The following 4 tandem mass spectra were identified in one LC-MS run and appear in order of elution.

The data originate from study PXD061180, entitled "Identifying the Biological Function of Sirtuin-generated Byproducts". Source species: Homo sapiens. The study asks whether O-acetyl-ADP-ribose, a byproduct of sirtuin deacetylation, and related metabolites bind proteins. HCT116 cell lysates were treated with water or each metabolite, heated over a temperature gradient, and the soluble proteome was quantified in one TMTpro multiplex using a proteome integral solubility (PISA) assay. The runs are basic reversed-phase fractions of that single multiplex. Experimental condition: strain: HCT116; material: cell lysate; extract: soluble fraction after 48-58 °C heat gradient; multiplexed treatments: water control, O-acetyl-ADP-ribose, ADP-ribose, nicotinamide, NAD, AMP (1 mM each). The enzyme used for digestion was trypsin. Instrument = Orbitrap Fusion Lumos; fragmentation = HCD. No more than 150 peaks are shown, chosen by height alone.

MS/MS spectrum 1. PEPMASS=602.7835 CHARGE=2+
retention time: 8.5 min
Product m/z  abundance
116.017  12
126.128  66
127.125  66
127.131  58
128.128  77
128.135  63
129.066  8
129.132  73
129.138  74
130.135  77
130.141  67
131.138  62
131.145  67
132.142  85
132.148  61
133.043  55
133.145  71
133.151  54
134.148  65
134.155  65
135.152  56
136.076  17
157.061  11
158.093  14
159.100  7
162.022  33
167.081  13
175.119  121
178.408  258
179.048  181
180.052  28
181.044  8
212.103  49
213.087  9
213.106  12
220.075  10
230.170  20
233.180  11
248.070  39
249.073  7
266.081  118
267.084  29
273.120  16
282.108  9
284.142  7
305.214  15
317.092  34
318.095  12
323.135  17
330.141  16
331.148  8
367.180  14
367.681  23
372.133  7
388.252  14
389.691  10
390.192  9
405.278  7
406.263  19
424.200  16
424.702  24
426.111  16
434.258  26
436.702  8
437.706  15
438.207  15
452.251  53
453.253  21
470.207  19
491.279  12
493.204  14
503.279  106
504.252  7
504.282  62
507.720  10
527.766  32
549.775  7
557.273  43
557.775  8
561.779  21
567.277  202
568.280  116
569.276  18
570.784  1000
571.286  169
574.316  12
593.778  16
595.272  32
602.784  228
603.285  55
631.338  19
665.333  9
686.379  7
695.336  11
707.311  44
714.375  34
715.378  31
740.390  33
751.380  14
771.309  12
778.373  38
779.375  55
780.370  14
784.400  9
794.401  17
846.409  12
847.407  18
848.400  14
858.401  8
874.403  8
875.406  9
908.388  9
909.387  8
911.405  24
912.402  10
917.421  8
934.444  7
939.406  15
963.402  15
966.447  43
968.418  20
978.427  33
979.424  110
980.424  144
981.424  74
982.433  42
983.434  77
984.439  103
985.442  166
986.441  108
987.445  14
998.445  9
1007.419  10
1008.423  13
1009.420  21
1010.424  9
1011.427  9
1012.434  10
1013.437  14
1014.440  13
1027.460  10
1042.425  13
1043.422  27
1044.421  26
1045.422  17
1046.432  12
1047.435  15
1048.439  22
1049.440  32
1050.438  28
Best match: [TMTpro]-EGM[Oxidation]GYGDR, probability 90%
Theoretical neutral mass: 1203.5515 Da
Intensity explained: 47%
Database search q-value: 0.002
Neutral mass: 1203.552 Da
Fragment ions: 570.78 is prec-CH4SO++ | 602.78 is prec++ | 571.29 is prec-CH4SO++ M+1 | 175.12 is y1 | 132.14 is reporter ion | 130.14 is reporter ion | 128.13 is reporter ion | 129.14 is reporter ion | 129.13 is reporter ion | 133.15 is reporter ion | 130.14 is reporter ion | 131.15 is reporter ion | 127.13 is reporter ion | 126.13 is reporter ion | 134.15 is reporter ion | 134.16 is reporter ion | 128.14 is reporter ion | 131.14 is reporter ion | 132.15 is reporter ion | 127.13 is reporter ion | 135.15 is reporter ion | 603.29 is prec++ M+1 | 133.15 is reporter ion | 707.31 is y7-CH4SO | 966.45 is b7-CH4SO | 434.26 is b1 | 631.34 is b4-CH4SO | 406.26 is a1 | 794.40 is b5-CH4SO | 136.08 is Imm-Y | 330.14 is y3-NH3 | 273.12 is y2-NH3 | 593.78 is prec-H2O++ | 305.21 is intact tag | 493.20 is y4-NH3 | 158.09 is y1-NH3 | 491.28 is b2 | 771.31 is y7 | 574.32 is b3-CH4SO | 695.34 is b4 | 1012.43 is b7-H2O | 858.40 is b5

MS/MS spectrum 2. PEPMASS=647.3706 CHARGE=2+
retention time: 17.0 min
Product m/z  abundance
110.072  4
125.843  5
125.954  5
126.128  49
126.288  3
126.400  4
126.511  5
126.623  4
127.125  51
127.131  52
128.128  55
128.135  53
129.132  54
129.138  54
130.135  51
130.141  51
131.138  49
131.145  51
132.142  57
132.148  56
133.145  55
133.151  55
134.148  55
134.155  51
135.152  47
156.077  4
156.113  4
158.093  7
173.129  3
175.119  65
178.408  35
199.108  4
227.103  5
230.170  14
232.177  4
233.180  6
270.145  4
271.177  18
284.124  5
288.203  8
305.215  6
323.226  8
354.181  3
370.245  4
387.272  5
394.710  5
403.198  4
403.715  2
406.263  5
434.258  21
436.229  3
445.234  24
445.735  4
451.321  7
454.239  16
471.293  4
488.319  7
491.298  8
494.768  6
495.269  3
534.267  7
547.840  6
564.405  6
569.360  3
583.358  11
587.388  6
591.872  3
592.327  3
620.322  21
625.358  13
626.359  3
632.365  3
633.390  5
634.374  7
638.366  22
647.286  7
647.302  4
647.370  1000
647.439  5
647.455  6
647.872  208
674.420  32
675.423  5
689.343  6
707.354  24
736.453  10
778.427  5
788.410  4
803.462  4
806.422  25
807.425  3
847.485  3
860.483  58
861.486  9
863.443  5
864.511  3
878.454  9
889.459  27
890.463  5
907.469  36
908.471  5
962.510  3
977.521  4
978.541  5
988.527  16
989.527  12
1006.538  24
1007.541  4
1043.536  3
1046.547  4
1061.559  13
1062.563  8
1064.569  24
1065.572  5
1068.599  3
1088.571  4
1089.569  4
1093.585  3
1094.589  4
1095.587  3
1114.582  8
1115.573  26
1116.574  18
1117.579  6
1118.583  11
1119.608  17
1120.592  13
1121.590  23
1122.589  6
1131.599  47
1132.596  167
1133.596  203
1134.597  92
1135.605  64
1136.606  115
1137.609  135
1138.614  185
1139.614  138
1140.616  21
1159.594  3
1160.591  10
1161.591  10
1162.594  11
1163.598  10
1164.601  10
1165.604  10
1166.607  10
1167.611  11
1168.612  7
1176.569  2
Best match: [TMTpro]-EGESVTVLR, probability 99%
Theoretical neutral mass: 1292.7261 Da
Intensity explained: 60%
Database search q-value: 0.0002
Protein's organism: Homo sapiens
Neutral mass: 1292.727 Da
Fragment ions: 647.37 is prec++ | 647.87 is prec++ M+1 | 175.12 is y1 | 860.48 is y8 | 132.14 is reporter ion | 132.15 is reporter ion | 134.15 is reporter ion | 133.15 is reporter ion | 128.13 is reporter ion | 133.15 is reporter ion | 129.14 is reporter ion | 129.13 is reporter ion | 128.14 is reporter ion | 127.13 is reporter ion | 130.14 is reporter ion | 131.15 is reporter ion | 134.16 is reporter ion | 130.14 is reporter ion | 127.13 is reporter ion | 131.14 is reporter ion | 126.13 is reporter ion | 135.15 is reporter ion | 907.47 is b6 | 674.42 is y6 | 889.46 is b6-H2O | 806.42 is b5 | 707.35 is b4 | 1006.54 is b7 | 638.37 is prec-H2O++ | 434.26 is b1 | 620.32 is b3 | 271.18 is y2-NH3 | 988.53 is b7-H2O | 989.53 is b7-H2O M+1 | 861.49 is y8 M+1 | 288.20 is y2 | 488.32 is y4 | 158.09 is y1-NH3 | 689.34 is b4-H2O | 305.22 is intact tag | 587.39 is y5 | 908.47 is b6 M+1 | 406.26 is a1 | 978.54 is a7 | 890.46 is b6-H2O M+1 | 778.43 is a5 | 387.27 is y3 | 675.42 is y6 M+1 | 1007.54 is b7 M+1 | 788.41 is b5-H2O | 370.25 is y3-NH3 | 471.29 is y4-NH3 | 803.46 is y7 | 807.43 is b5 M+1 | 592.33 is a3

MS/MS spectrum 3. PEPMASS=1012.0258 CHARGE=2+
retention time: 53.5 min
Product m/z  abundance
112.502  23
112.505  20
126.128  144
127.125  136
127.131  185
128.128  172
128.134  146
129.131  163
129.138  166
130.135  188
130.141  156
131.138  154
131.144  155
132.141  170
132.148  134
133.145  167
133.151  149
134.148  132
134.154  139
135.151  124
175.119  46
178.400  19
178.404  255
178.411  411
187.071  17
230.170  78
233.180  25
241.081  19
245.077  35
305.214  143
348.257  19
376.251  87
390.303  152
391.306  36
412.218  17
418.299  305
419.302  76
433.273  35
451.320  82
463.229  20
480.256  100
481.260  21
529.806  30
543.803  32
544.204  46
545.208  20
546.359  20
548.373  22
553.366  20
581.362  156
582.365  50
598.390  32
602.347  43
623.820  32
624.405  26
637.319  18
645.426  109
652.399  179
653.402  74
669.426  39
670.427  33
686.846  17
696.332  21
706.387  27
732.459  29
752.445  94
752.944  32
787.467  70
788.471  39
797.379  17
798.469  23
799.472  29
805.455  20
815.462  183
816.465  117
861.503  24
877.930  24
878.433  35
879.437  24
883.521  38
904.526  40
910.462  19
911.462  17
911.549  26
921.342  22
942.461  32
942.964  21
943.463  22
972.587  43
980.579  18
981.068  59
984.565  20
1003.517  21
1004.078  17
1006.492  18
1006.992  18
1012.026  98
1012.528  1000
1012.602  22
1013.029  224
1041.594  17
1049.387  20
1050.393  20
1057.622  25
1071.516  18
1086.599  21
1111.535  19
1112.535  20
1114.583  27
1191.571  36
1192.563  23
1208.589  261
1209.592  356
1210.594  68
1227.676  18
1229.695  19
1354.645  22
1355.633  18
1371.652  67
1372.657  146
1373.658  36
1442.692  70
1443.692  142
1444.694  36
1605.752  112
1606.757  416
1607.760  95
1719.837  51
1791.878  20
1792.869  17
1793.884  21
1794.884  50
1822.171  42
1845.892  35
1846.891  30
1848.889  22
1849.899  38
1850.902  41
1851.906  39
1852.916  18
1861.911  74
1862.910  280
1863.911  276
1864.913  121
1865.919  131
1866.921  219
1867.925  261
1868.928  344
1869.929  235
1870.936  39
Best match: [TMTpro]-IYAYPSNITSETGFR, probability 99%
Theoretical neutral mass: 2022.0383 Da
Intensity explained: 45%
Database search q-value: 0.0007
Protein's organism: Homo sapiens
Neutral mass: 2022.037 Da
Fragment ions: 1209.59 is y11 M+1 | 418.30 is b1 | 1208.59 is y11 | 130.14 is reporter ion | 127.13 is reporter ion | 815.46 is b4 | 652.40 is b3 | 128.13 is reporter ion | 132.14 is reporter ion | 133.15 is reporter ion | 129.14 is reporter ion | 129.13 is reporter ion | 130.14 is reporter ion | 581.36 is b2 | 131.14 is reporter ion | 131.14 is reporter ion | 390.30 is a1 | 133.15 is reporter ion | 128.13 is reporter ion | 126.13 is reporter ion | 305.21 is intact tag | 134.15 is reporter ion | 127.13 is reporter ion | 132.15 is reporter ion | 134.15 is reporter ion | 135.15 is reporter ion | 816.47 is b4 M+1 | 1605.75 is y14 | 480.26 is y4 | 1012.03 is prec++ | 419.30 is b1 M+1 | 653.40 is b3 M+1 | 1442.69 is y13 | 787.47 is a4 | 1210.59 is y11 M+2 | 1371.65 is y12 | 582.37 is b2 M+1 | 175.12 is y1 | 788.47 is a4 M+1 | 1191.57 is y11-NH3 | 391.31 is a1 M+1 | 624.41 is a3 | 1003.52 is prec-NH3++ | 696.33 is y6 | 481.26 is y4 M+1 | 463.23 is y4-NH3 | 553.37 is a2 | 1112.54 is y10 M+1 | 1111.54 is y10 | 910.46 is y8 | 1006.49 is y9-H2O | 911.46 is y8 M+1 | 797.38 is y7 | 412.22 is int. PSNI

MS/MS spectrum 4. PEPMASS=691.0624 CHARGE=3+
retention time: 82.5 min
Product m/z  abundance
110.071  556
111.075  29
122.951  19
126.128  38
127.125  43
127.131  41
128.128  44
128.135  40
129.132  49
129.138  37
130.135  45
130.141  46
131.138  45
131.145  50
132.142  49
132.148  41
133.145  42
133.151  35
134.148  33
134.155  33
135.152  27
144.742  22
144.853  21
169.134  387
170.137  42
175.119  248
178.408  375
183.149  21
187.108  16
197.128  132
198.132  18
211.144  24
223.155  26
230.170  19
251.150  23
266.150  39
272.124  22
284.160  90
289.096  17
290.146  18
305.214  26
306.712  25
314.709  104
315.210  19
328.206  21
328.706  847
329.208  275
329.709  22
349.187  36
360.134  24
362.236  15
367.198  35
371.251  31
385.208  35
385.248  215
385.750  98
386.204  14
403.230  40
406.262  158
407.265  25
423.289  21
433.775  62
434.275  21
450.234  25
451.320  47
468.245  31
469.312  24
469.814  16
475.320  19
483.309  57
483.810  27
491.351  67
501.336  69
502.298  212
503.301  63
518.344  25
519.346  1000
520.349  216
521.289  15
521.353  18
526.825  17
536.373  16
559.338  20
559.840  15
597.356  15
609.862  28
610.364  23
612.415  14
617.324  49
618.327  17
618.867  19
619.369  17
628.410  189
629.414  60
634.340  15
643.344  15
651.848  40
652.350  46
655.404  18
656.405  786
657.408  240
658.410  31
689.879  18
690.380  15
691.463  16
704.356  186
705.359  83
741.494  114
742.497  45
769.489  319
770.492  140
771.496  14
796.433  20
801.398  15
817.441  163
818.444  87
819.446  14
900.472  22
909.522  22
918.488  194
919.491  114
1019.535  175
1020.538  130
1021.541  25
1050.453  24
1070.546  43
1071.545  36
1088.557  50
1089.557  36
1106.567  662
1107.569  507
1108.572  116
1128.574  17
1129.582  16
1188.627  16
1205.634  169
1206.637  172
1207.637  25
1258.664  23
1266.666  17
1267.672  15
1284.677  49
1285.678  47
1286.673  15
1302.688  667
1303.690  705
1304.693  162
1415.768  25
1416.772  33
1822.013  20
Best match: [TMTpro]-TLHLPVSTTLSDVLDR, probability 99%
Theoretical neutral mass: 2070.1646 Da
Intensity explained: 89%
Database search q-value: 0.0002
Protein's organism: Homo sapiens
Neutral mass: 2070.165 Da
Fragment ions: 519.35 is b2 | 328.71 is b3++ | 656.41 is b3 | 1303.69 is y12 M+1 | 1302.69 is y12 | 1106.57 is y10 | 110.07 is Imm-H | 1107.57 is y10 M+1 | 169.13 is int. PV-CO | 769.49 is b4 | 329.21 is b3++ M+1 | 175.12 is y1 | 657.41 is b3 M+1 | 520.35 is b2 M+1 | 385.25 is b4++ | 502.30 is y4 | 918.49 is y8 | 628.41 is a3 | 704.36 is y6 | 1019.54 is y9 | 1206.64 is y11 M+1 | 1205.63 is y11 | 817.44 is y7 | 1304.69 is y12 M+2 | 406.26 is b1 | 770.49 is b4 M+1 | 197.13 is int. PV | 1020.54 is y9 M+1 | 1108.57 is y10 M+2 | 741.49 is a4 | 919.49 is y8 M+1 | 385.75 is b4++ M+1 | 284.16 is int. PVS | 818.44 is y7 M+1 | 705.36 is y6 M+1 | 501.34 is b2-H2O | 491.35 is a2 | 503.30 is y4 M+1 | 433.78 is b5++ | 629.41 is a3 M+1 | 483.31 is b6++ | 131.15 is reporter ion | 1088.56 is y10-H2O | 132.14 is reporter ion | 1284.68 is y12-H2O | 617.32 is y5 | 129.13 is reporter ion | 1285.68 is y12-H2O M+1 | 130.14 is reporter ion | 652.35 is y12++ M+1 | 742.50 is a4 M+1 | 130.14 is reporter ion | 131.14 is reporter ion | 128.13 is reporter ion | 127.13 is reporter ion | 170.14 is int. PV-CO M+1 | 133.15 is reporter ion | 132.15 is reporter ion | 127.13 is reporter ion | 128.14 is reporter ion | 403.23 is y3 | 651.85 is y12++ | 266.15 is int. PVS-H2O | 126.13 is reporter ion | 129.14 is reporter ion | 1089.56 is y10-H2O M+1 | 385.21 is int. PVST | 133.15 is reporter ion | 1416.77 is y13 M+1 | 134.15 is reporter ion | 134.16 is reporter ion | 658.41 is b3 M+2 | 111.08 is Imm-H M+1 | 483.81 is b6++ M+1 | 135.15 is reporter ion | 223.16 is int. LH-CO | 305.21 is intact tag | 1021.54 is y9 M+2 | 407.27 is b1 M+1 | 1207.64 is y11 M+2 | 1415.77 is y13 | 211.14 is int. LP | 251.15 is int. LH | 900.47 is y8-H2O | 329.71 is b3++ M+2 | 183.15 is int. LP-CO | 434.28 is b5++ M+1 | 618.87 is b9-H2O++ | 521.35 is b2 M+2 | 198.13 is int. PV M+1 | 290.15 is y2 | 618.33 is y5 M+1 | 526.83 is b7++ | 619.37 is b9-H2O++ M+1 | 187.11 is int. VS | 1286.67 is y12-H2O M+2 | 386.20 is y3-NH3 | 819.45 is y7 M+2 | 771.50 is b4 M+2